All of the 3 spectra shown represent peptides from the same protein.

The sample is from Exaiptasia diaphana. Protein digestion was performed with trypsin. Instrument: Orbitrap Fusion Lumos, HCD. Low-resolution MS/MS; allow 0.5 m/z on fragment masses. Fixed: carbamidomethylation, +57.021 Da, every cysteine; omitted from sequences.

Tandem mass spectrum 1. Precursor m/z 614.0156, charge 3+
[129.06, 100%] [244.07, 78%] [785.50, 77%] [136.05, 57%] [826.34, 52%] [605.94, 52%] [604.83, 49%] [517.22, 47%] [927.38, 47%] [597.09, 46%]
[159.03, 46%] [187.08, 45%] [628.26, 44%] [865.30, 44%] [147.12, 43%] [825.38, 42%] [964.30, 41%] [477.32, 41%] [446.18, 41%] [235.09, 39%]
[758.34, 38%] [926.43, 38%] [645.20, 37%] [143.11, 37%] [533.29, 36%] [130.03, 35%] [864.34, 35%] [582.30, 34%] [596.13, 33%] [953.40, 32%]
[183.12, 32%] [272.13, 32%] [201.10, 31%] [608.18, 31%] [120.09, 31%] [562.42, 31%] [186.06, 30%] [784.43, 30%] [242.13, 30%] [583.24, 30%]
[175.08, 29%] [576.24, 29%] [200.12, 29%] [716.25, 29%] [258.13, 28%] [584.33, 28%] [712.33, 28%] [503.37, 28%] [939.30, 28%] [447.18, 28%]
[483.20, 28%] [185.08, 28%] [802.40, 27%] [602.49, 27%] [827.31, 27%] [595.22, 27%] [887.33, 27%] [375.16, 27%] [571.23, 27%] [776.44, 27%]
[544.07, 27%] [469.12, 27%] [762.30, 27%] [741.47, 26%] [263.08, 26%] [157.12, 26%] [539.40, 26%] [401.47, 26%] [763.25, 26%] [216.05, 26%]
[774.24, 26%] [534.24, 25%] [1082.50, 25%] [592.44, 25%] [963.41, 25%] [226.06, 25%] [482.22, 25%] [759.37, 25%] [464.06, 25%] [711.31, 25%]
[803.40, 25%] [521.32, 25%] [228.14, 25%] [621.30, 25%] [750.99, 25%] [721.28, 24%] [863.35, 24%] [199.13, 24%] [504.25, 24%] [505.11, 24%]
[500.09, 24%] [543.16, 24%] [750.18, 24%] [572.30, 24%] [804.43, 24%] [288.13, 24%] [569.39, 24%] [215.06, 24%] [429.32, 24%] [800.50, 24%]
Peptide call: KKVINLEQELQAANNK
Confidence: high
Annotated peaks: y(1)-18 or b(2)(2+) at 129.06; y(1) at 147.12; b(4)(2+) at 235.09; y(3) at 375.16; y(4) at 446.18; b(8)(2+) at 477.32; y(5) at 517.22; p-18(3+) at 608.18; y(6) at 645.20; y(7) at 758.34; b(7) at 825.38; y(8) at 887.33; b(9) at 1082.50

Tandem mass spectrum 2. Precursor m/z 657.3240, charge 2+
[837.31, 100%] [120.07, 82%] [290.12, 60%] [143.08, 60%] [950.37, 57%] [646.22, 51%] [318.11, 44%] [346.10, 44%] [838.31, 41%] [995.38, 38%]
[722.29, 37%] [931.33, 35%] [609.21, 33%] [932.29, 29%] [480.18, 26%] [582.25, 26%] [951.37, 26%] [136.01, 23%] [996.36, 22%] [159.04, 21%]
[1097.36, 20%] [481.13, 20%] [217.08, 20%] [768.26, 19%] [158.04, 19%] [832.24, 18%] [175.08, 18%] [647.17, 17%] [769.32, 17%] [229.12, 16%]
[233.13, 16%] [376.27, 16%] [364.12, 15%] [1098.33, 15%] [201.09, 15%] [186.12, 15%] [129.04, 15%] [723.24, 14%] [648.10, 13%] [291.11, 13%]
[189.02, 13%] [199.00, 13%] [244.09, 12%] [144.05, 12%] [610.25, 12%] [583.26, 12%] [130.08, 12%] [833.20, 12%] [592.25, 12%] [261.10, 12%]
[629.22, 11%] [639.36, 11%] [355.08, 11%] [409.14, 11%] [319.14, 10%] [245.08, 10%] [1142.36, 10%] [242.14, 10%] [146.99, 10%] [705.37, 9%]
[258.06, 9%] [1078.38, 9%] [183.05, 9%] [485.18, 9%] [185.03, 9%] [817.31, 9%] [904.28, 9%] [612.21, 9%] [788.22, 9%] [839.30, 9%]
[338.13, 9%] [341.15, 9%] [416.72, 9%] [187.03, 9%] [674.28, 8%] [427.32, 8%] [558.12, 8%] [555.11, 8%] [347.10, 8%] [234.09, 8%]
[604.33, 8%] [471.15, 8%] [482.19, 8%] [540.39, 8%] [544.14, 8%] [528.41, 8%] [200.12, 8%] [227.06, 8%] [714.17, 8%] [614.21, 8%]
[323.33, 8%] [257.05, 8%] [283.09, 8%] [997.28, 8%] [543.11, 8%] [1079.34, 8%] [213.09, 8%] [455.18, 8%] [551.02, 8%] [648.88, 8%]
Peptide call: DTFLDLEAAYR
Confidence: high
Annotated peaks: immonium F at 120.07; immonium Y at 136.01; y(1)-17 at 158.04; y(1) at 175.08; a(2) at 189.02; b(2)-18 at 199.00; b(2) at 217.08; y(2) at 338.13; b(3)-18 at 346.10; b(3) at 364.12; y(3) at 409.14; y(4) at 480.18; b(5) at 592.25; y(5) at 609.21; y(5)+i at 610.25; b(6) or y(6)-17 at 705.37; y(6) at 722.29; y(6)+i at 723.24; y(7) at 837.31; y(7)+i at 838.31; y(8) at 950.37; y(8)+i at 951.37; y(9) at 1097.36; y(9)+i at 1098.33

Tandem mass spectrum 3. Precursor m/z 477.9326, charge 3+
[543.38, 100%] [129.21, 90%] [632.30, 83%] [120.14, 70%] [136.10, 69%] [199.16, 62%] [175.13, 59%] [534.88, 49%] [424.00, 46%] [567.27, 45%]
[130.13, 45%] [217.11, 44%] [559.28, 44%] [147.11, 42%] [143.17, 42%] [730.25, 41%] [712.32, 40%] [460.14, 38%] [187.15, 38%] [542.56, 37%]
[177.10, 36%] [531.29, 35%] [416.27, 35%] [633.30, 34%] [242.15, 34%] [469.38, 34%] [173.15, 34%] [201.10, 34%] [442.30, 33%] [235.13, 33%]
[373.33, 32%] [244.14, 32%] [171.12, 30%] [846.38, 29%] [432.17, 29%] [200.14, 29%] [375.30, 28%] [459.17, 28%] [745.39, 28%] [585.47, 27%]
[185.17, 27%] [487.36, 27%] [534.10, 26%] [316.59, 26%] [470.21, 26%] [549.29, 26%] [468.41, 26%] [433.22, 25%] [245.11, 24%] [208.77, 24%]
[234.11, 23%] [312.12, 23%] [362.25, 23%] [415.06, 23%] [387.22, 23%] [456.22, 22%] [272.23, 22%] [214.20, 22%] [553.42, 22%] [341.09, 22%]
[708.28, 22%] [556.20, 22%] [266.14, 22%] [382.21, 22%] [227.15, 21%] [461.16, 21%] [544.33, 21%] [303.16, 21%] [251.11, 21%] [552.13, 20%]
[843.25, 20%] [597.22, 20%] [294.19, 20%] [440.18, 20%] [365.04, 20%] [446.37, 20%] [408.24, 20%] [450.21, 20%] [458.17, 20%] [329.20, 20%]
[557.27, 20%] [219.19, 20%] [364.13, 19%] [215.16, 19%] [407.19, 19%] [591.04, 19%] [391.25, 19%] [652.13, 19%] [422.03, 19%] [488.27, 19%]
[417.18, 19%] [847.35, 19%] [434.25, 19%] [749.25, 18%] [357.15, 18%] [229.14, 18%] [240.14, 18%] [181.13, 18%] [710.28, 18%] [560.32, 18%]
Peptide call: ESLQQTLTDLKR
Confidence: high
Annotated peaks: y(1) at 175.13; b(2) at 217.11; y(2) at 303.16; b(3)-18 at 312.12; y(6)(2+) at 373.33; y(3) at 416.27; y(7)(2+) at 424.00; b(4)-18 at 440.18; b(4) at 458.17; y(4) at 531.29; y(5) at 632.30; y(5)+i at 633.30; y(11)(2+) at 652.13; y(6) at 745.39

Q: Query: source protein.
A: Uncharacterized protein (A0A913WWD4).